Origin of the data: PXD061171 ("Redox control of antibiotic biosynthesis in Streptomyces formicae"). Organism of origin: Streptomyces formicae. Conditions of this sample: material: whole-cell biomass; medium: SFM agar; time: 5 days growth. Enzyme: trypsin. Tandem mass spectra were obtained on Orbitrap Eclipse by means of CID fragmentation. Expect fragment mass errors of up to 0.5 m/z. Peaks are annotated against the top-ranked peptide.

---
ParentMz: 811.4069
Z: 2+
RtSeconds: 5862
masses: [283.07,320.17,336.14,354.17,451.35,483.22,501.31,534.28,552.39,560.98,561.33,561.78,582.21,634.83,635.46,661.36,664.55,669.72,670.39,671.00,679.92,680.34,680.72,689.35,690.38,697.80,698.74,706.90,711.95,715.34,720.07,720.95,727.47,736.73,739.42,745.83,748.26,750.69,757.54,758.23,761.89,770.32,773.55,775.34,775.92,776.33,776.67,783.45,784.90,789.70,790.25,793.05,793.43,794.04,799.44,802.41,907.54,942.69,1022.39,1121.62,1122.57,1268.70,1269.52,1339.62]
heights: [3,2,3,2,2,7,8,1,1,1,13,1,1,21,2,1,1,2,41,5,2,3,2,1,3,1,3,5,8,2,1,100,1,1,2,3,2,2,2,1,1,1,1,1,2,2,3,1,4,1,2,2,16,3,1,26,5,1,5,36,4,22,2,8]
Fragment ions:
  283.07 y(2)
  336.14 y(3)-H2O
  354.17 y(3)
  483.22 y(4)-H2O
  501.31 y(4)
  802.41 precursor-H2O^2+
  907.54 b(5)
  1121.62 b(7)
  1122.57 b(7) M+1
  1268.70 b(8)
  1269.52 b(8) M+1
  1339.62 b(9)
Peptide call: (tmtpro)-WTSEVDVFATY (0.99)
PTMs: a TMTpro tag on the N-terminus; Formula: C70[13C]7H109N13[15N]2O23; Monoisotopic mass: 1620.7996 Da; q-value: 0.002; Order taken from the database: W1-V5, D6-V7, T10-Y11